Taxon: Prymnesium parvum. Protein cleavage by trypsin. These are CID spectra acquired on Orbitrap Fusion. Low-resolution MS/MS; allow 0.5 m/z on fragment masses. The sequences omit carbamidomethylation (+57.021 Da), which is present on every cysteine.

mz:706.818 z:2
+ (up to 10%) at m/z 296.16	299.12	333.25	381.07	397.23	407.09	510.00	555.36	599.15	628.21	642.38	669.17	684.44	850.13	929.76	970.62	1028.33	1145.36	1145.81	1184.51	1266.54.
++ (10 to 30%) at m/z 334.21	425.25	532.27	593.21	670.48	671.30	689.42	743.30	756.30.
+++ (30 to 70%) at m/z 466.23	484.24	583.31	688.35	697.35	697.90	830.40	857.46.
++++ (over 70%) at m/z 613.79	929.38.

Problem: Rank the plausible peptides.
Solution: ADPTVVSDSCAYK
Confidence: 0.99

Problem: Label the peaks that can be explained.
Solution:
* 381.07 = y3+
* 466.23 = b5-H2O+
* 484.24 = b5+
* 555.36 = a6+
* 583.31 = b6+
* 613.79 = y11++
* 628.21 = y5+
* 642.38 = a7+
* 670.48 = b7+
* 671.30 = b7+ M+1
* 697.90 = precursor-H2O++
* 743.30 = y6+
* 830.40 = y7+
* 929.38 = y8+
* 1028.33 = y9+
* 1266.54 = b12+

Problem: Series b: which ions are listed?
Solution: b5, b6, b7 and b12.

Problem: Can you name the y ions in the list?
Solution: y3, y5, y6, y7, y8, y9 and y11.